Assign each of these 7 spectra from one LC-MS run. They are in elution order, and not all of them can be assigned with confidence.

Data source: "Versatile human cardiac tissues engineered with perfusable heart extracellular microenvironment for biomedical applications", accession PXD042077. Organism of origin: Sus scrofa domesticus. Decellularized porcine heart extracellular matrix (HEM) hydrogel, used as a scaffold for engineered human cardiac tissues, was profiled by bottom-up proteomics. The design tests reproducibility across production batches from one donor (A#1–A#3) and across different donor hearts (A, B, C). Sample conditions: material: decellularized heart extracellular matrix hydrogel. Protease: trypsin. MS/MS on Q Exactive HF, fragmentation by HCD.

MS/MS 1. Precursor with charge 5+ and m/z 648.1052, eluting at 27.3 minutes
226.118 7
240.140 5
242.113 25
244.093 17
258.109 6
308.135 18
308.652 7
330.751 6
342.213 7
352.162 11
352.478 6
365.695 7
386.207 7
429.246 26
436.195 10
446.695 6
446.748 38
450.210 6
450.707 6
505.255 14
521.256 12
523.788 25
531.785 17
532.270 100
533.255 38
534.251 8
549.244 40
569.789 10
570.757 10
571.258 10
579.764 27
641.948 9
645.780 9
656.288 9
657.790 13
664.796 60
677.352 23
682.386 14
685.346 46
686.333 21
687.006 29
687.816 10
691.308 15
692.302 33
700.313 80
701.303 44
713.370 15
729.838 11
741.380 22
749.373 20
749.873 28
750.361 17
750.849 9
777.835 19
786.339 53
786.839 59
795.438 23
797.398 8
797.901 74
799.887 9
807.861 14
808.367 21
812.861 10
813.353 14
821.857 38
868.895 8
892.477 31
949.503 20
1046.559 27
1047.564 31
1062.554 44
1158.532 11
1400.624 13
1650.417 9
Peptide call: DGAP[+15.9949]GSKGDRGENGSP[+15.9949]GAPGAP[+15.9949]GHP[+15.9949]GPP[+15.9949]GPVGPAGK (prob. 20%); or DGAP[+15.9949]GSKGDRGENGSP[+15.9949]GAP[+15.9949]GAPGHP[+15.9949]GPP[+15.9949]GPVGPAGK (prob. 10%)
Same sequence; the site is what is uncertain.
Fragment ions under the best match: 226.118 internal GAP, 242.113 internal GAP[+15.9949], 244.093 b3, 258.109 internal P[+15.9949]GS, 308.135 internal P[+15.9949]GH, 429.246 y5, 446.748 y10²⁺, 531.785 y12²⁺, 532.270 y18³⁺, 657.790 b14²⁺, 682.386 y8, 685.346 y15²⁺, 692.302 b15-H2O²⁺, 701.303 b15²⁺, 749.373 y17²⁺, 749.873 y17²⁺+i, 786.339 b17²⁺, 786.839 b17²⁺+i, 795.438 y9, 797.901 y18²⁺, 821.857 b18²⁺, 949.503 y11, 1062.554 y12

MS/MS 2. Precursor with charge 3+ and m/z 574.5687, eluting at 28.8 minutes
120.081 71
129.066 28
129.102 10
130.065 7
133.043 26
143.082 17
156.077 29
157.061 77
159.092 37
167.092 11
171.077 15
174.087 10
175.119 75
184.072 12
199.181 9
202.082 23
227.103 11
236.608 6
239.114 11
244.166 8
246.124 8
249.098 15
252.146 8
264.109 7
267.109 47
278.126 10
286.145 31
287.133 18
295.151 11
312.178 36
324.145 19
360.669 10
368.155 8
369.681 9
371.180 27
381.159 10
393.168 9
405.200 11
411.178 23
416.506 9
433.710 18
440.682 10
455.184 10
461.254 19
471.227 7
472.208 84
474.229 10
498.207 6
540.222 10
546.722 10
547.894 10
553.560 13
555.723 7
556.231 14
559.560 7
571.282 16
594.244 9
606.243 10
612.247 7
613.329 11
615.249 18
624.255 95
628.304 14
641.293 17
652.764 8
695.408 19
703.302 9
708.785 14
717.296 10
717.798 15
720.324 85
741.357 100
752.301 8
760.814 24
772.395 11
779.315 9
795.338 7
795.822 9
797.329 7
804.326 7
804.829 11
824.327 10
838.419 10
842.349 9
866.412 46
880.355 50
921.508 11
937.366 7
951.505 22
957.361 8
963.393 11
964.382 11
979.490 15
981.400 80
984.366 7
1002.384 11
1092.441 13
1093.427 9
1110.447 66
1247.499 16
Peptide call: [+57.0215]-GSSWHETC[+57.0215]FTC[+57.0215]HR (prob. 85%)
Mods: carbamidomethylation on the N-terminus, carbamidomethylation on C8 and carbamidomethylation on C11; Mass error: +0.5 ppm; Explained intensity: 62%; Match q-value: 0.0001; Order not shown by the fragments: none
Fragment ions: 120.081 immonium F, 133.043 immonium C(cam), 159.092 immonium W, 174.087 a2, 175.119 y1, 184.072 b2-H2O, 202.082 b2, 236.608 y3²⁺, 239.114 internal HE-CO, 249.098 internal HE-H2O, 267.109 internal HE, 278.126 y4-H2O²⁺, 287.133 y4²⁺, 295.151 y2-NH3, 312.178 y2, 324.145 internal WH, 360.669 y5²⁺, 368.155 internal HET, 393.168 internal SWH-H2O, 411.178 internal SWH, 440.682 y6²⁺, 455.184 y3-NH3, 472.208 y3, 498.207 internal SSWH, 540.222 internal SWHE, 546.722 y8-H2O²⁺, 555.723 y8²⁺, 556.231 y4-NH3, 594.244 b5-H2O, 612.247 b5, 615.249 y9-H2O²⁺, 624.255 y9²⁺, 703.302 y5-NH3, 708.785 y10-NH3²⁺, 717.296 y10²⁺, 717.798 y10²⁺+i, 720.324 y5, 752.301 y11-NH3²⁺, 760.814 y11²⁺, 795.822 y12-NH3²⁺, 804.326 y12²⁺, 804.829 y12²⁺+i, 824.327 b7-H2O, 842.349 b7, 880.355 y6, 963.393 y7-H2O, 964.382 y7-NH3, 981.400 y7, 984.366 b8-H2O, 1002.384 b8, 1092.441 y8-H2O, 1093.427 y8-NH3, 1110.447 y8, 1247.499 y9

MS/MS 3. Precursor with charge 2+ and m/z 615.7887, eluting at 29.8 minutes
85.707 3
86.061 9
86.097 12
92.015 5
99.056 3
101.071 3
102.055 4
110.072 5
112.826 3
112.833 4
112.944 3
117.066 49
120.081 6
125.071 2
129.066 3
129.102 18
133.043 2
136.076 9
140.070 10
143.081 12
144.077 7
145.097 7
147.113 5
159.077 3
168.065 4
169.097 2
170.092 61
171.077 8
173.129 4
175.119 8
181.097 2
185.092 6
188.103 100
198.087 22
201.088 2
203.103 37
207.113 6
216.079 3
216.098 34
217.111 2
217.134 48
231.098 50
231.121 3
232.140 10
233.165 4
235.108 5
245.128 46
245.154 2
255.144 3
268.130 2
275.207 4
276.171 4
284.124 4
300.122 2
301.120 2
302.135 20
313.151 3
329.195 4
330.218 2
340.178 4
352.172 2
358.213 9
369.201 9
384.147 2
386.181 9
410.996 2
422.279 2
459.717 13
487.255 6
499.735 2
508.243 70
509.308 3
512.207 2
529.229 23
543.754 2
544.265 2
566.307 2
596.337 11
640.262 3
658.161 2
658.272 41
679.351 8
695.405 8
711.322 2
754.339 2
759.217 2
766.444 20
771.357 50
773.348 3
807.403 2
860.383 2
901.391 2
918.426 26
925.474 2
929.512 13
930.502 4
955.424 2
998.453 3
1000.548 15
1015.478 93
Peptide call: [+57.0215]-SAPFIEC[+57.0215]HGR (prob. 70%)
Fragment ions: 86.097 immonium L/I, 102.055 immonium E, 110.072 immonium H, 117.066 a1, 120.081 immonium F, 133.043 immonium C(cam), 169.097 internal AP, 175.119 y1, 188.103 a2, 198.087 b2-H2O, 216.098 b2, 217.134 internal PF-CO, 232.140 y2, 245.128 internal PF, 313.151 b3, 352.172 y3-NH3, 358.213 internal PFI, 369.201 y3, 386.181 y6²⁺, 459.717 y7²⁺, 487.255 internal PFIE, 508.243 y8²⁺, 512.207 y4-NH3, 529.229 y4, 640.262 y5-H2O, 658.272 y5, 771.357 y6, 901.391 y7-NH3, 918.426 y7, 998.453 y8-NH3, 1015.478 y8

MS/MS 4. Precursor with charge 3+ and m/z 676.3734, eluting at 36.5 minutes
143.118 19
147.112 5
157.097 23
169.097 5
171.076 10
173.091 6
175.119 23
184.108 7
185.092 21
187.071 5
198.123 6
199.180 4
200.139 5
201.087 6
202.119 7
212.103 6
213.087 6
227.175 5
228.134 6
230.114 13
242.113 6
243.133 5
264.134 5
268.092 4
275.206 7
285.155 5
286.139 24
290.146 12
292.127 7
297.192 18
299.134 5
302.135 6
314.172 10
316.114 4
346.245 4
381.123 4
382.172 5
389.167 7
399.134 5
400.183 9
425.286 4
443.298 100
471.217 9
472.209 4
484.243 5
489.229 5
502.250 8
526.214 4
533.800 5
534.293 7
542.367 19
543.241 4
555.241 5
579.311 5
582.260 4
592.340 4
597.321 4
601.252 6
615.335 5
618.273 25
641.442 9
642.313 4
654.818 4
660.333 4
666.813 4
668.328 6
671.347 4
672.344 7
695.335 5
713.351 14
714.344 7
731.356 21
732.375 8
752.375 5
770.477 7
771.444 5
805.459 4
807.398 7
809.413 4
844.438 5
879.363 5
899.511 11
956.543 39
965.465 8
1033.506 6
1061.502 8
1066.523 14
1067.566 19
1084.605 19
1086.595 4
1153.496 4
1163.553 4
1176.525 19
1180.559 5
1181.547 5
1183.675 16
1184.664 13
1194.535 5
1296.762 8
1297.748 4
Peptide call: [+57.0215]-ATSTAELLVQGEEVVPAKK (prob. 70%)
Fragment ions: 147.112 y1, 169.097 internal PA, 173.091 internal TA, 187.071 internal GE, 199.180 internal LL-CO, 200.139 internal AK, 201.087 internal AE, 202.119 a2, 212.103 b2-H2O, 227.175 internal LL, 228.134 internal VQ, 230.114 b2, 243.133 internal EL, 275.206 y2, 285.155 internal VQG, 297.192 internal PAK, 299.134 b3-H2O, 302.135 internal TAE, 314.172 internal AEL, 316.114 internal GEE, 346.245 y3, 389.167 internal STAE, 400.183 b4-H2O, 425.286 y4-H2O, 443.298 y4, 471.217 b5-H2O, 489.229 b5, 533.800 y10-H2O²⁺, 534.293 y10-NH3²⁺, 542.367 y5, 592.340 y11²⁺, 618.273 b6, 641.442 y6, 713.351 b7-H2O, 731.356 b7, 770.477 y7, 805.459 y15²⁺, 844.438 b8, 899.511 y8, 956.543 y9, 1067.566 y10-NH3, 1084.605 y10, 1183.675 y11, 1296.762 y12

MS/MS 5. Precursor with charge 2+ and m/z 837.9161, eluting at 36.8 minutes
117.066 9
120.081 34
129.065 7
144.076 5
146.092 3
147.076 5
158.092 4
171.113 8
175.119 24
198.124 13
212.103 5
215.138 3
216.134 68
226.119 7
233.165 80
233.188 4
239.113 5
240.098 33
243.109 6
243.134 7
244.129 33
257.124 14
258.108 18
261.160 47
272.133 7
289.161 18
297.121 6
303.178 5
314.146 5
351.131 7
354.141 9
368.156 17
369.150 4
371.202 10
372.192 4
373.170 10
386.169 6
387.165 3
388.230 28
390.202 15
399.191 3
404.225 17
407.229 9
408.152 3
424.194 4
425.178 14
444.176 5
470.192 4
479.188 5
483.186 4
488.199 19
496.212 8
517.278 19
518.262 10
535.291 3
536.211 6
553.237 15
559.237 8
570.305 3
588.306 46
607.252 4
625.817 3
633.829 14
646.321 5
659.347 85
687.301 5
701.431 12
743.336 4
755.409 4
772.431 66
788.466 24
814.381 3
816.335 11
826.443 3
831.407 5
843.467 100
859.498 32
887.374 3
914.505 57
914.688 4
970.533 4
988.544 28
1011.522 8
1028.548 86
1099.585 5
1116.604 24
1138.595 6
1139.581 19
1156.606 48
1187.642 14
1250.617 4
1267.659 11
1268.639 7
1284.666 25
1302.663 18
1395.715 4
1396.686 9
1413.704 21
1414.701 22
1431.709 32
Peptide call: [+57.0215]-SVEDAQEASLALTQR (prob. 60%)
Fragment ions: 117.066 a1, 158.092 y1-NH3, 175.119 y1, 216.134 a2, 226.119 b2-H2O, 244.129 b2, 303.178 y2, 373.170 b3, 404.225 y3, 444.176 internal EDAQ, 470.192 b4-H2O, 488.199 b4, 559.237 b5, 687.301 b6, 701.431 y6, 788.466 y7, 816.335 b7, 859.498 y8, 887.374 b8, 970.533 y9-H2O, 988.544 y9, 1099.585 y10-NH3, 1116.604 y10, 1187.642 y11, 1284.666 y12-H2O, 1302.663 y12, 1413.704 y13-H2O, 1414.701 y13-H2O+i, 1431.709 y13

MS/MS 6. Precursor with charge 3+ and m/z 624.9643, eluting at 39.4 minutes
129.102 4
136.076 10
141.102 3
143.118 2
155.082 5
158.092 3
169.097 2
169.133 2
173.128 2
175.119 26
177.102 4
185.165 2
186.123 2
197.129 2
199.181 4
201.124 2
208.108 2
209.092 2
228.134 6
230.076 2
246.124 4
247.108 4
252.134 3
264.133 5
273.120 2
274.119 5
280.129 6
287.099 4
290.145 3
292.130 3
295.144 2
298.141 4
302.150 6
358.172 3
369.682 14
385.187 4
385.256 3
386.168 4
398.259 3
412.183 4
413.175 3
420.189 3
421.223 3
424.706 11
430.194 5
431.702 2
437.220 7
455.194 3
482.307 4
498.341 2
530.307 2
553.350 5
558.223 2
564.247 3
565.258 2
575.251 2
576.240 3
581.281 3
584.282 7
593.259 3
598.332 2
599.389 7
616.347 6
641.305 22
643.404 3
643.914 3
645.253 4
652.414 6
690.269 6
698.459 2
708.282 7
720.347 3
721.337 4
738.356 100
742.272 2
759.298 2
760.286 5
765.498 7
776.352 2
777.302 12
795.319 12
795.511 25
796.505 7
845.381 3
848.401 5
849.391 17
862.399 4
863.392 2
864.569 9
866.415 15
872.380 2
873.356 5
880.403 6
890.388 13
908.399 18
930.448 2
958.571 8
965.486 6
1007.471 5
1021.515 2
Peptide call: [+57.0215]-EKDYDSLVQPGFFDR (prob. 70%)
Fragment ions: 136.076 immonium Y, 155.082 internal PG, 158.092 y1-NH3, 173.128 internal SL-CO, 175.119 y1, 201.124 internal SL, 228.134 internal VQ, 273.120 y2-NH3, 290.145 y2, 295.144 internal FF, 298.141 b2-NH3, 302.150 internal PGF, 369.682 y6²⁺, 412.183 b3-H2O, 420.189 y3-NH3, 424.706 y7-H2O²⁺, 430.194 b3, 437.220 y3, 564.247 internal PGFFD, 565.258 a4, 575.251 b4-H2O, 584.282 y4, 593.259 b4, 641.305 y5, 690.269 b5-H2O, 708.282 b5, 720.347 y6-H2O, 721.337 y6-NH3, 738.356 y6, 777.302 b6-H2O, 795.319 b6, 848.401 y7-H2O, 849.391 y7-NH3, 866.415 y7, 880.403 a7, 890.388 b7-H2O, 908.399 b7, 965.486 y8, 1007.471 b8

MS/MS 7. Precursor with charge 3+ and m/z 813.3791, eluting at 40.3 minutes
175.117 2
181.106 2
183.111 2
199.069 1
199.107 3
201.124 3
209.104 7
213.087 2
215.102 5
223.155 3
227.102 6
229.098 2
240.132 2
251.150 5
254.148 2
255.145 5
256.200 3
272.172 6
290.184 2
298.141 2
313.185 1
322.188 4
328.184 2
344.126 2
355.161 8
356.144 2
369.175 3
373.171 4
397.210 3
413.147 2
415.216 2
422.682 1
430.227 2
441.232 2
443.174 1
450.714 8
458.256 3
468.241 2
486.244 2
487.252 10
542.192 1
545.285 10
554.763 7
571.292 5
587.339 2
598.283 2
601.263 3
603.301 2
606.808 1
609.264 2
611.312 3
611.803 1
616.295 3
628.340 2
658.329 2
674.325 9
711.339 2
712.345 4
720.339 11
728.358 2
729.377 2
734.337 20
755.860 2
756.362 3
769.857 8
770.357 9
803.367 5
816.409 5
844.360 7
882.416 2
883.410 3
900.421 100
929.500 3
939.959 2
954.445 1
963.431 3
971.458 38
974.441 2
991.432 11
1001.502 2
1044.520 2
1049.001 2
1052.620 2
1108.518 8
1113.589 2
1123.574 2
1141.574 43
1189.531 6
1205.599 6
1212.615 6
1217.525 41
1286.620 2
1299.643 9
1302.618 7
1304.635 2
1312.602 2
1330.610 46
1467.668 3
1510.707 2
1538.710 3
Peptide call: C[+39.9949]LSSEQRFPELHAPEESWPR (prob. 70%)
Fragment ions: 175.117 y1, 183.111 internal LS-H2O, 199.107 internal PE-CO, 201.124 internal LS, 209.104 internal HA, 223.155 internal LH-CO, 227.102 internal PE, 229.098 a2, 251.150 internal LH, 255.145 y2-NH3, 272.172 y2, 298.141 internal APE, 322.188 internal LHA, 344.126 b3, 356.144 internal PEE, 413.147 b4-H2O, 422.682 b7²⁺, 443.174 internal PEES, 450.714 y7²⁺, 458.256 y3, 487.252 internal FPEL, 542.192 b5-H2O, 545.285 y4, 554.763 y9²⁺, 609.264 b10²⁺, 674.325 y5, 734.337 b12²⁺, 769.857 b13²⁺, 770.357 b13²⁺+i, 803.367 y6, 844.360 b7, 882.416 y7-H2O, 900.421 y7, 939.959 y15²⁺, 963.431 a8, 971.458 y8, 991.432 b8, 1108.518 y9, 1189.531 a10, 1217.525 b10, 1302.618 a11, 1312.602 b11-H2O, 1330.610 b11, 1467.668 b12, 1510.707 a13, 1538.710 b13